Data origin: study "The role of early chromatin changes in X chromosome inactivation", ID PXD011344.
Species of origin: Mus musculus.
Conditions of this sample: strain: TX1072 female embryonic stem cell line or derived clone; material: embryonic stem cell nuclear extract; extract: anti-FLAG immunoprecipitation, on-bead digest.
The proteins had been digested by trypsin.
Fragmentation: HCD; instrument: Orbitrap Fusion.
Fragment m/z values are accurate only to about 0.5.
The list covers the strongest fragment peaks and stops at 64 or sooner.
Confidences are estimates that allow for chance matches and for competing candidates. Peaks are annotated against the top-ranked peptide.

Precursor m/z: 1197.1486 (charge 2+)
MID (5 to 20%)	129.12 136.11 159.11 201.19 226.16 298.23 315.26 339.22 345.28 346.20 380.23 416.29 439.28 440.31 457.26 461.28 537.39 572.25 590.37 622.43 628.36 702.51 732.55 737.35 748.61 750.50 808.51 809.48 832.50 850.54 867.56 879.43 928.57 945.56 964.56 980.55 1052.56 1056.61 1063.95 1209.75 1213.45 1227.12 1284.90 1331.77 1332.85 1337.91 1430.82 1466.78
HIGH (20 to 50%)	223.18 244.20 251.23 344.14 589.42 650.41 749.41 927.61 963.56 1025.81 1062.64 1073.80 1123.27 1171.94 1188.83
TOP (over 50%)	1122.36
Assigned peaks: 244.20 y2 +PK; 345.28 y3 +T; 589.42 y5 +PF; 702.51 y6 +L; 927.61 y9 +PGA; 1056.61 y10 +E; 1331.77 y12 +FQ; 1430.82 y13 +V; 251.23 b2 +HI; 537.39 b5 +GND; 650.41 b6 +I; 749.41 b7 +V; 850.54 b8 +T; 963.56 b9 +I; 1062.64 b10 +V; 1209.75 b11 +F; 1337.91 b12 +Q; 1466.78 b13 +E; 129.12 y1-H2O; 226.16 y2-H2O; 832.50 b8-H2O; 945.56 b9-H2O; 223.18 a2; 622.43 a6; 590.37 y5 isotope; 750.50 b7 isotope; 928.57 y9 isotope; 964.56 b9 isotope; 1332.85 y12 isotope
Assignment: HIGNDIVTIVFQEPGALPFTPK
Reliability: 99%
Modified residues: none
Error: +1.5 ppm
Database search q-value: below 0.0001
Organism: Mus musculus
Neutral mass: 2392.283 Da